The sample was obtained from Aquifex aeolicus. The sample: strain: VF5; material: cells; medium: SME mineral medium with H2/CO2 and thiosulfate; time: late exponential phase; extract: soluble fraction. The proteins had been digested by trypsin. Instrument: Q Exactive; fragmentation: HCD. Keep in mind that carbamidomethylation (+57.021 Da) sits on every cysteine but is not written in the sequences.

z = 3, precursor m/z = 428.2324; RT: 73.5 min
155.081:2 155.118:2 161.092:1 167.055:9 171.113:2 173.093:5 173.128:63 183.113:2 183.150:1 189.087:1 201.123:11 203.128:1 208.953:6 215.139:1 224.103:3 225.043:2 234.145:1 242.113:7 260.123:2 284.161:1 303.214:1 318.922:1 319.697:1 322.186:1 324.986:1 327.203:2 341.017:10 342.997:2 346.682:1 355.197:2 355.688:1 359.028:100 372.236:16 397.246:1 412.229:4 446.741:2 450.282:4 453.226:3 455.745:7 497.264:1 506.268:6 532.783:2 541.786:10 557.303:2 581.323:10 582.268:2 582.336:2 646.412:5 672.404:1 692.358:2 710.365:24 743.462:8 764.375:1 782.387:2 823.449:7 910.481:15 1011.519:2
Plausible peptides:
1) TVATSIEMFRK (99%)
Monoisotopic mass: 1281.6751 Da
Precursor error: +0.2 ppm
Intensity explained: 51%
Bond coverage: 8 of 10
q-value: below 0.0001
Protein's organism: Aquifex aeolicus
Peak identities: y(2) 303.214; y(3) 450.282; y(4) 581.323; y(5) 710.365; y(5)^2 355.688; y(6) 823.449; y(6)^2 412.229; y(7) 910.481; y(7)^2 455.745; y(8)^2 506.268; y(9)^2 541.786; b(2) 201.123; y(5)-18 692.358; y(5)-18^2 346.682; y(7)-18^2 446.741; y(8)-18^2 497.264; y(9)-18^2 532.783; b(2)-18 183.113; b(4)-18 355.197; a(2) 173.128; AT-18 internal 155.081; TS-28 internal 161.092; VA internal 171.113; AT internal 173.093; TS internal 189.087; ATS-18 internal 242.113; ATS internal 260.123